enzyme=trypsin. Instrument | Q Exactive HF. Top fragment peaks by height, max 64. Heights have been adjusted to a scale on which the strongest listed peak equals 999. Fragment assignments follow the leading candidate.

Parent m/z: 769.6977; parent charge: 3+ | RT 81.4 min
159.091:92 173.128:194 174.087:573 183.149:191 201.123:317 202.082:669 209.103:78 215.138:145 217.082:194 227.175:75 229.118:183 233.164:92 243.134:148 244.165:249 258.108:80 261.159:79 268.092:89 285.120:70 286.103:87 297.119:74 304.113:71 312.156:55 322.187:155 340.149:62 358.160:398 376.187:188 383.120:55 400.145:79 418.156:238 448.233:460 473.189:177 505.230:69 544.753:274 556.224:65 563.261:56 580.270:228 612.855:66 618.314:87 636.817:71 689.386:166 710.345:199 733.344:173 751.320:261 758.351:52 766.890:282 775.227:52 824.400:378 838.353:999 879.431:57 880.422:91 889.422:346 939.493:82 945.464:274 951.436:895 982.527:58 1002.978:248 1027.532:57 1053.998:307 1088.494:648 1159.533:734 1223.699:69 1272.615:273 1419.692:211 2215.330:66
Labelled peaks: 838.35 = y8, 951.44 = y9, 1159.53 = y11, 202.08 = b2, 1088.49 = y10, 174.09 = a2, 448.23 = y4, 358.16 = int(DLE), 824.40 = y15 2+, 201.12 = int(IS), 766.89 = y14 2+, 945.46 = y17 2+, 544.75 = y10 2+, 1272.62 = y12, 751.32 = y7, 1002.98 = y18 2+, 418.16 = b4, 580.27 = y11 2+, 1419.69 = y13, 710.35 = y13 2+, 217.08 = int(TD), 173.13 = int(IS-CO), 376.19 = int(DLF), 229.12 = int(DL), 473.19 = int(DLED), 322.19 = int(IAH), 243.13 = int(LE), 215.14 = int(LE-CO), 233.16 = int(LF-CO), 286.10 = b3-NH3, 261.16 = int(LF), 400.15 = b4-H2O, 209.10 = int(AH), 304.11 = int(STD), 636.82 = y12 2+, 285.12 = b3-H2O, 505.23 = int(EDLF), 340.15 = int(DLE-H2O), 563.26 = y5
Best candidate: NSTDLEDLFIAHISGMDAMAR (0.99)
Modifications: none
Error: +1.8 ppm
Explained intensity: 80%
Backbone bonds with an ion: 14 of 20
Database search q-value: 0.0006
Observed mass: 2306.071 Da
Order taken from the database: N1-S2, L5-E6, G15-M16, A18-R21